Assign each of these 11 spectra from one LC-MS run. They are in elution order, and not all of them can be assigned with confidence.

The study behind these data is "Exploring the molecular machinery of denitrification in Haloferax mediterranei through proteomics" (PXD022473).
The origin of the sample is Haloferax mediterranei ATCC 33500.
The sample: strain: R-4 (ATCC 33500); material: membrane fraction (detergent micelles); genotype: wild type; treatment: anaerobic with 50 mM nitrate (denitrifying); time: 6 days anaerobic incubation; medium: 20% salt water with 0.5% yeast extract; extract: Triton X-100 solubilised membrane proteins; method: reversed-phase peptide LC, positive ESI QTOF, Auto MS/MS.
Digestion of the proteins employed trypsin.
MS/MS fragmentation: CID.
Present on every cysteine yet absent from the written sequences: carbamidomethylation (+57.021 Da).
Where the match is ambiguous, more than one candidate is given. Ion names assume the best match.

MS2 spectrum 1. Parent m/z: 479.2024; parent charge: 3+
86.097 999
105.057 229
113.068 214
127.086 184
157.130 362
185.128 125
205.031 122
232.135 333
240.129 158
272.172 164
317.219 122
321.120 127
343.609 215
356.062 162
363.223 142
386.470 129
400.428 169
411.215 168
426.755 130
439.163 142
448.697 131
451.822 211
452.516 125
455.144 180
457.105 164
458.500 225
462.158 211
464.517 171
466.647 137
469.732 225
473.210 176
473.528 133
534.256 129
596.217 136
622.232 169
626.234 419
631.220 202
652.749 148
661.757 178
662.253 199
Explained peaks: no ion series assigned
Top candidate: unassigned

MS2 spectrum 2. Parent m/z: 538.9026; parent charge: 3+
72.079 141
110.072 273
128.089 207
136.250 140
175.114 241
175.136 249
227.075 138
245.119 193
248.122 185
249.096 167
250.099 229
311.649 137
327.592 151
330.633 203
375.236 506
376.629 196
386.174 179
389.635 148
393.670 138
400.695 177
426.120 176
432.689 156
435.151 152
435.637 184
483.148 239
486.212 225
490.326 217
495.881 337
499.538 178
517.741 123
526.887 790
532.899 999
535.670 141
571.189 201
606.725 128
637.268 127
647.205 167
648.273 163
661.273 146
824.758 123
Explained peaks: no ion series assigned
Top candidate: no peptide assigned

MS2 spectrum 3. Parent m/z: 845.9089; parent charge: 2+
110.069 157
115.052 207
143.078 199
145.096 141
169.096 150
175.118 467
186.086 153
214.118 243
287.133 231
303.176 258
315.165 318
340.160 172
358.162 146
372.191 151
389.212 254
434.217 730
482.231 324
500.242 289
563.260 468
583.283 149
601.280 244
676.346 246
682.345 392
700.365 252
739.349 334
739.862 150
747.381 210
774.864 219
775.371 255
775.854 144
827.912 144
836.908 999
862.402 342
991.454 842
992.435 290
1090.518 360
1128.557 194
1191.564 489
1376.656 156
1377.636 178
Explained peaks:
- 175.118: y1+
- 186.086: int GQ
- 214.118: b3+
- 287.133: int TGQ
- 303.176: y2+
- 315.165: b4+
- 372.191: b5+
- 434.217: y3+
- 482.231: b6-H2O+
- 500.242: b6+
- 563.260: y4+
- 583.283: b7-H2O+
- 676.346: y5+
- 682.345: b8-H2O+
- 700.365: b8+
- 739.349: y13++
- 747.381: y6+
- 774.864: y14++
- 775.371: y14++ 13C
- 836.908: parent-H2O++
- 862.402: y7+
- 991.454: y8+
- 1090.518: y9+
- 1128.557: b12+
- 1191.564: y10+
- 1376.656: y12+
Top candidate: AAATGQTVEDALEMQR
Match confidence: very strong
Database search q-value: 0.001; Specificity: one end was not made by the enzyme; Residues the ladder does not order: none

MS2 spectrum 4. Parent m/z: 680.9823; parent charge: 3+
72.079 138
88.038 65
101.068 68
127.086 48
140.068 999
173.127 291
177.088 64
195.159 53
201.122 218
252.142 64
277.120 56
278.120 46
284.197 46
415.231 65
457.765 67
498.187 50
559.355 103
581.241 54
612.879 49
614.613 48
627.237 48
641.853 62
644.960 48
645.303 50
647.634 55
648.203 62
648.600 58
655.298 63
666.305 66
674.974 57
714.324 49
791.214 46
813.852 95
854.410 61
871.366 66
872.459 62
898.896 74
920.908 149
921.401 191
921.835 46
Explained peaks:
- 72.079: imm. V
- 88.038: imm. D
- 173.127: a2+
- 201.122: b2+
- 284.197: int ALV
- 559.355: y5+
- 674.974: parent-H2O+++
- 813.852: y14++
- 871.366: y15++
- 920.908: y16++
Top candidate: TVVDAEPDEVCTQALVTR + a calcium ion in place of two protons (+37.947 Da) (site open)
Match confidence: very weak

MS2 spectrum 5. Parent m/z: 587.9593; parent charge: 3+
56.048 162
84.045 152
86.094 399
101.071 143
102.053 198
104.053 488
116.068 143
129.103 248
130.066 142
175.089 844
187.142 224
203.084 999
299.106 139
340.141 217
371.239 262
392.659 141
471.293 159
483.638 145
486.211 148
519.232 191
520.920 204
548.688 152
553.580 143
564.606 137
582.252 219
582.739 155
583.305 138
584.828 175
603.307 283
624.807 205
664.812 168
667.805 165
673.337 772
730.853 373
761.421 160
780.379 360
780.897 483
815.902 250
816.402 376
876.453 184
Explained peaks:
- 86.094: imm. L/I
- 102.053: imm. E
- 104.053: imm. M
- 116.068: y1+
- 175.089: a2+
- 203.084: b2+
- 371.239: y3+
- 582.739: b10++
- 624.807: y10++
- 664.812: y11-NH3++
- 673.337: y11++
- 730.853: y12++
- 761.421: y6+
- 780.379: y13++
- 815.902: y14++
- 816.402: y14++ 13C
- 876.453: y7+
Top candidate: MAVDPEDKDYLNVRP
Match confidence: very strong
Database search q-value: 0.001; Specificity: one end was not made by the enzyme; Residues the ladder does not order: E6-K8, L11-N12, V13-R14

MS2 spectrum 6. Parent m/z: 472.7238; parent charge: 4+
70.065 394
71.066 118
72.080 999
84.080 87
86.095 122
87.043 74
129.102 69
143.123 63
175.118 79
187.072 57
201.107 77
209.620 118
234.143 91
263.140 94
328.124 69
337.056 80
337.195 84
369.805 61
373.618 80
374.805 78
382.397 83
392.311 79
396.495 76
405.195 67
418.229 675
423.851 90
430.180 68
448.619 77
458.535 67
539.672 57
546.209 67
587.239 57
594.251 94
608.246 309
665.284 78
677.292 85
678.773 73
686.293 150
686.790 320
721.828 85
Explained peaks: no ion series assigned
Top candidate: unassigned

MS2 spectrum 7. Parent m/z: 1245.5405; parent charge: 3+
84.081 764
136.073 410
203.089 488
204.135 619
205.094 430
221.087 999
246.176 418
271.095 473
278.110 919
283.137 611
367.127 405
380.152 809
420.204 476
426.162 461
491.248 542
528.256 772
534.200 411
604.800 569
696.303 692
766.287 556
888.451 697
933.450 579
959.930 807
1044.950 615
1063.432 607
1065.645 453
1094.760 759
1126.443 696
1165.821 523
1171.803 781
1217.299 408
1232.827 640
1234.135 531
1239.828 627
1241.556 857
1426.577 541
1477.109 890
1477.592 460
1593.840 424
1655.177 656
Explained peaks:
- 84.081: imm. K-NH3
- 136.073: imm. Y
- 204.135: y2+
- 278.110: b3+
- 420.204: y4+
- 696.303: y13-H2O++
- 933.450: y9+
- 1044.950: y19++
Top candidate: GYGFDNQTTEMLESAGDYTWGDSHHPSLSETDGK with an M+2 precursor
Match confidence: weak
Competing matches: GYGFDN(deam)QTTEMLESAGDYTWGDSHHPSLSETDGK with an M+1 precursor [very weak]
Deamidation and a 13C precursor both add about 1 Da.

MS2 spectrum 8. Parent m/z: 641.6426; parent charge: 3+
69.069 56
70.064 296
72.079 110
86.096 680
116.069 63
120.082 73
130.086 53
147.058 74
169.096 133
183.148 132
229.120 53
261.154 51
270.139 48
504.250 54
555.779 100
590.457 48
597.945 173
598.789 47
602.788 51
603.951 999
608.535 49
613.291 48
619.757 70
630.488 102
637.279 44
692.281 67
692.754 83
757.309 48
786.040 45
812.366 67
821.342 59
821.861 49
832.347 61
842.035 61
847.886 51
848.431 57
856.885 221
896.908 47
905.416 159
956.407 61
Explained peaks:
- 70.064: imm. P
- 86.096: imm. L/I
- 130.086: y1-NH3+
- 183.148: a2+
- 555.779: y10++
- 603.951: y17+++
- 613.291: y11++
- 637.279: y5-H2O+
- 812.366: y15-H2O++
- 847.886: y16-H2O++
- 856.885: y16++
- 896.908: y17-NH3++
- 905.416: y17++
Top candidate: IPAESAEDLAASLPMEIK, carrying a calcium ion in place of two protons (+37.947 Da) at an undetermined site
Match confidence: very weak

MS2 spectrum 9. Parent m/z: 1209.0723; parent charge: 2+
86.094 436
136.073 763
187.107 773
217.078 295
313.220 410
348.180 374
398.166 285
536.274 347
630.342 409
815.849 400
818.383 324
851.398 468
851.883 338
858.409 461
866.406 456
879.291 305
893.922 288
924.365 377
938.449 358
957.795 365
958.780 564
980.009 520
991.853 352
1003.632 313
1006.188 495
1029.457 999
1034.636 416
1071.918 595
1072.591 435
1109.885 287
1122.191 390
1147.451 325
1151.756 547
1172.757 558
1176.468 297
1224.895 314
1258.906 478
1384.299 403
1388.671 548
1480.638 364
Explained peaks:
- 86.094: imm. L/I
- 136.073: imm. Y
- 187.107: y2+
- 536.274: b5+
- 851.398: b15++
- 866.406: b8+
- 1029.457: b9+
- 1388.671: y13+
Top candidate: GYTLTCVAYPK(carb)ADFAIETGEAP
Match confidence: weak

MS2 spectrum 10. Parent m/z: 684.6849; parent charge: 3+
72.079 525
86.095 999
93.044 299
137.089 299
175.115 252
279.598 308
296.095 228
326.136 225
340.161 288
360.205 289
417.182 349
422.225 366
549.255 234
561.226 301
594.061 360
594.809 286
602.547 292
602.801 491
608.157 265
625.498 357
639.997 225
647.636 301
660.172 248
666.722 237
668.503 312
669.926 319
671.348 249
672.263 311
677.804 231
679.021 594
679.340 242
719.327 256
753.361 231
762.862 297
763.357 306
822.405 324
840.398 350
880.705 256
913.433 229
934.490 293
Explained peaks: no ion series assigned
Top candidate: unknown

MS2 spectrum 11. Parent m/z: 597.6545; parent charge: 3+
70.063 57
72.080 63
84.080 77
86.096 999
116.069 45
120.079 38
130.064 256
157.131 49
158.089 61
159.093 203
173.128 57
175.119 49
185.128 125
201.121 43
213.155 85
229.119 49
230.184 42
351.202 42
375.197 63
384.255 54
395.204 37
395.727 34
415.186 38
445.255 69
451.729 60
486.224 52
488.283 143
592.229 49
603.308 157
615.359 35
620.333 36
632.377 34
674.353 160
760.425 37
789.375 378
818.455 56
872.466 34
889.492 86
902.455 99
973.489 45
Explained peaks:
- 72.080: imm. V
- 86.096: imm. L/I
- 120.079: imm. F
- 158.089: y1-NH3+
- 159.093: imm. W
- 175.119: y1+
- 185.128: int AL
- 201.121: int LD-CO
- 229.119: int LD
- 375.197: y3+
- 384.255: b3+
- 445.255: b7++
- 451.729: y8++
- 488.283: y4+
- 603.308: y5+
- 615.359: b5-NH3+
- 632.377: b5+
- 674.353: y6+
- 789.375: y7+
- 818.455: b6+
- 872.466: b7-NH3+
- 889.492: b7+
- 902.455: y8+
- 973.489: y9+
Top candidate: IVK(carb)TFWALDADLAER
Match confidence: moderate
Competing matches: (carb)-IVKTFWALDADLAER [very weak]
These differ only in where the modification sits.